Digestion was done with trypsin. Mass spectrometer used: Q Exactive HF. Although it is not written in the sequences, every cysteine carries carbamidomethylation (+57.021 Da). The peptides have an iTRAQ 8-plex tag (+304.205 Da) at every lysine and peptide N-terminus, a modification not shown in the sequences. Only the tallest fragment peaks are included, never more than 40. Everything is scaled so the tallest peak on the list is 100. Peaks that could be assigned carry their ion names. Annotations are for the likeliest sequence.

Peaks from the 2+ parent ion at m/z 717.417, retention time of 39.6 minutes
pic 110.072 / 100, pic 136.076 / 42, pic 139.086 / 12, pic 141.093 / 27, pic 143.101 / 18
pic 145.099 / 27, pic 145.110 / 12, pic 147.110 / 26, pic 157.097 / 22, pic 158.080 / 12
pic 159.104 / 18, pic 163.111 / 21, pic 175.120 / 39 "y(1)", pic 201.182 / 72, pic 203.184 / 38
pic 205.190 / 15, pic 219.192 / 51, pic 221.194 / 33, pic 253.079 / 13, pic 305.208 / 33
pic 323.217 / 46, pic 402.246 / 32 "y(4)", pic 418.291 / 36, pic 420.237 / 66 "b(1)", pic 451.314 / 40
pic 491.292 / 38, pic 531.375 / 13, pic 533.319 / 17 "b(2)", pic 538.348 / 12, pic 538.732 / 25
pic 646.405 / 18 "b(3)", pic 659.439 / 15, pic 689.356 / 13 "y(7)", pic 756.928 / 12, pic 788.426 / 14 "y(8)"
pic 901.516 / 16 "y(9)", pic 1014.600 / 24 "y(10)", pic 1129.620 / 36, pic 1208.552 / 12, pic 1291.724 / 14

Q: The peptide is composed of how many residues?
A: Number of residues: 11.

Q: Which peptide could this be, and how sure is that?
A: DILVATDVAGR
Certainty: 0.99
Lower-ranked matches: -